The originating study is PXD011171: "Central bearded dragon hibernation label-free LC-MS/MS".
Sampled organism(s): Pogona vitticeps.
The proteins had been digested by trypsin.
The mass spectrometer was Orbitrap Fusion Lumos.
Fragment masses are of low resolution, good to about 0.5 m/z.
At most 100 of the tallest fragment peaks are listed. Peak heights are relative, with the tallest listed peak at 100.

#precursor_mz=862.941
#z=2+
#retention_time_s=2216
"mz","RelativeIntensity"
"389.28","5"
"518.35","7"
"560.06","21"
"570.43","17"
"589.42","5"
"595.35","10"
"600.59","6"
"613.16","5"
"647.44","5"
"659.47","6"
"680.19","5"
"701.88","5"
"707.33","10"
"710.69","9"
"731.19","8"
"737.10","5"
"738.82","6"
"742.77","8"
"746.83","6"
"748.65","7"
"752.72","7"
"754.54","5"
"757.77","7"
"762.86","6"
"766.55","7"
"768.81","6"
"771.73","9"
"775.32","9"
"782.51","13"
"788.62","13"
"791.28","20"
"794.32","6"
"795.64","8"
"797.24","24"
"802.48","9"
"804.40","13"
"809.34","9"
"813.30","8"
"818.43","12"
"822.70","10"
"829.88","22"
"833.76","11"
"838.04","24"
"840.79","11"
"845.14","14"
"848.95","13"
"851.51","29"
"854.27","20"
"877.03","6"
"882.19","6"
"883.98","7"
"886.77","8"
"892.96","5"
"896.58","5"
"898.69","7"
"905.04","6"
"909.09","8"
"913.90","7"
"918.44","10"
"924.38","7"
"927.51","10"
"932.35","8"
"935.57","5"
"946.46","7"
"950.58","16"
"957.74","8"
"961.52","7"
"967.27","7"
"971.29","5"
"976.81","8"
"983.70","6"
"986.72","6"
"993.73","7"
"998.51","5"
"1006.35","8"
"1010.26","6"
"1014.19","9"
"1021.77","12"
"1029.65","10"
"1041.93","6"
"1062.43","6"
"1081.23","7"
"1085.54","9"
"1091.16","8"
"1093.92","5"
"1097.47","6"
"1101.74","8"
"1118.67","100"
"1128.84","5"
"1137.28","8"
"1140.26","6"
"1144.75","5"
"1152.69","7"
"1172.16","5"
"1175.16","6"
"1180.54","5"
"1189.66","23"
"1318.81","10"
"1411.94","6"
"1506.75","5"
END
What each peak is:
570.43  y5
707.33  y6 +H
851.51  y8 +GS
950.58  y9 +V
1118.67  y11 +PA
560.06  y11^2
1189.66  y12 +A
595.35  y12^2
1318.81  y13 +E
1506.75  y15 +ST
775.32  b8
1101.74  y11-17
518.35  b5-18
854.27  p-18^2
Match: SMSTEAPAVGSHPGKLR
Assignment confidence: 0.99
Theoretical neutral mass: 1723.8676 Da
Backbone bonds with an ion: 8 of 16
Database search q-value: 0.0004
Observed mass: 1723.867 Da
Residues whose order the peaks leave open: S1-M2, S3-T4, P7-A8, G10-S11, P13-R17